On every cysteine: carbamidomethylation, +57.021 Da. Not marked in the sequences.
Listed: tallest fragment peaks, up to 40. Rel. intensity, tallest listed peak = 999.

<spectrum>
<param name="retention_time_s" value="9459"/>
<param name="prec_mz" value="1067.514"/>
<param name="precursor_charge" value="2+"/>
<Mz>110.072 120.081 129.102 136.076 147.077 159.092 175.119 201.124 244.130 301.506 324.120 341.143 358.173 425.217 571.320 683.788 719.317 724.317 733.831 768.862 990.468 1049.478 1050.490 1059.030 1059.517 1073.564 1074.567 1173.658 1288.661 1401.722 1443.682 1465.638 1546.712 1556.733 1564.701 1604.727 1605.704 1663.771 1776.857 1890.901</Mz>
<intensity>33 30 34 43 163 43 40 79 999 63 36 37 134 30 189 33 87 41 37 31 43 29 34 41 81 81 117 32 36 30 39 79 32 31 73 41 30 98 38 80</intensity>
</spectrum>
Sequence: EHFAAYGTLTDCVVVLNPQ, 99%
Modified residues: only the fixed ones; Matched intensity: 63%; Cleavages seen: 9 of 18; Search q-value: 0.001; Neutral mass: 2133.013 Da
What each peak is:
m/z 147.077: y1
m/z 244.130: y2
m/z 358.173: y3
m/z 719.317: b6
m/z 990.468: b9
m/z 683.788: b12²⁺
m/z 1465.638: b13
m/z 1564.701: b14
m/z 1663.771: b15
m/z 1776.857: b16
m/z 1890.901: b17
m/z 341.143: y3-NH3
m/z 724.317: b13-H2O²⁺
m/z 1546.712: b14-H2O
m/z 110.072: imm H
m/z 120.081: imm F
m/z 136.076: imm Y

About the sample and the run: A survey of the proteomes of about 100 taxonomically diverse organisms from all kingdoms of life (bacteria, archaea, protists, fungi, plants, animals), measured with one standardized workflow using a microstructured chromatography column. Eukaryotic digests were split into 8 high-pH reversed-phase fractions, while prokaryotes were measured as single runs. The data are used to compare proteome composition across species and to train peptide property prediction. Sample details: organism: Gallus gallus; fraction: high-pH fraction 7. Digestion was done with trypsin. Run on Q Exactive, fragmented with HCD.